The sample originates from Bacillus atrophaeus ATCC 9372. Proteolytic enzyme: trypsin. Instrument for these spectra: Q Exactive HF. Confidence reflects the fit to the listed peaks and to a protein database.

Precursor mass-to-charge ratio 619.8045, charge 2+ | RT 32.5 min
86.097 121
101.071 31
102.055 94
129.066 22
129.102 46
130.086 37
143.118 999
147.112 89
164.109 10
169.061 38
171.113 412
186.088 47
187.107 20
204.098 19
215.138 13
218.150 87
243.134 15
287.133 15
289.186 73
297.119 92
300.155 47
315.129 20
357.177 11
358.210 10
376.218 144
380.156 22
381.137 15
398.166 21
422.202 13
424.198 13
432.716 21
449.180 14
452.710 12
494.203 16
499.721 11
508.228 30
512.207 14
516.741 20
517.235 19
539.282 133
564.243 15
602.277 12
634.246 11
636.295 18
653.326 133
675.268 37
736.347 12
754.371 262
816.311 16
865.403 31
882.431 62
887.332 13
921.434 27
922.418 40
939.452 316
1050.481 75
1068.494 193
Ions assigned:
  86.097 imm L/I
  101.071 imm Q
  102.055 imm E
  129.102 y1-H2O
  130.086 y1-NH3
  143.118 a2
  147.112 y1
  171.113 b2
  186.088 int GQ
  215.138 int IE-CO
  218.150 y2
  243.134 int IE
  287.133 int GQT
  289.186 y3
  297.119 int EGQ-H2O
  300.155 b3
  315.129 int EGQ
  357.177 b4
  358.210 y4-H2O
  376.218 y4
  432.716 y8-H2O++
  539.282 y5
  636.295 y6-NH3
  653.326 y6
  754.371 y7
  865.403 y8-NH3
  882.431 y8
  921.434 y9-H2O
  922.418 y9-NH3
  939.452 y9
  1050.481 y10-H2O
  1068.494 y10
Candidate: GIEGQTNYSAAK
Estimated probability: 99%
Next best: none
Chemical formula: C52H83N15O20 | Calculated mass: 1237.5939 Da | Precursor error: +0.5 ppm | Intensity explained: 89% | Cleavages seen: 10 of 11 | Residues the ladder does not order: G1-I2